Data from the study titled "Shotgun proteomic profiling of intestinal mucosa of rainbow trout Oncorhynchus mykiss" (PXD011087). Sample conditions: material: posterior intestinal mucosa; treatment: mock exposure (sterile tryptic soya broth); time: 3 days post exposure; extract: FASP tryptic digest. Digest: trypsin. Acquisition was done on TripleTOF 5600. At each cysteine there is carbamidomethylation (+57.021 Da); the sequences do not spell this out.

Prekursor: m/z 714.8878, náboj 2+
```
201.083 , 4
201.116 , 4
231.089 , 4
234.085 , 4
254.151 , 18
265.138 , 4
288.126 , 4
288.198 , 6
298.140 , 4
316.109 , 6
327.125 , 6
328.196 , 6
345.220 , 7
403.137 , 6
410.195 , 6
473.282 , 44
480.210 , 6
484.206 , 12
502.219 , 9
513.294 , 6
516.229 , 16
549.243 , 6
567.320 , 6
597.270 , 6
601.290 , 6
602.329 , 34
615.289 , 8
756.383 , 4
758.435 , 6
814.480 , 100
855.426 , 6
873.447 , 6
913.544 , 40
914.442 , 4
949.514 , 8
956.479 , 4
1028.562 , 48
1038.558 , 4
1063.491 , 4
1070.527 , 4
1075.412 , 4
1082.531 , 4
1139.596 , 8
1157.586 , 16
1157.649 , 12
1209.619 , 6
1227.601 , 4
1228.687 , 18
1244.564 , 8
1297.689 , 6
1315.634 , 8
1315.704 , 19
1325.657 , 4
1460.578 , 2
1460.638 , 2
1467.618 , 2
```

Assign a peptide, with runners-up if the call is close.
{"LSAEDVVLEGAGLR": "99%"}

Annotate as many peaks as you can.
b3-H2O	254.151
y2	288.198
y3-NH3	328.196
y3	345.220
y5	473.282
b5	516.229
y6	602.329
b6	615.289
y8	814.480
y9	913.544
b9	956.479
y10	1028.562
y11-H2O	1139.596
y13-H2O	1297.689
y13	1315.704

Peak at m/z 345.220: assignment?
m/z 345.220 represents y3, namely the last 3 residues (GLR), charge 1+.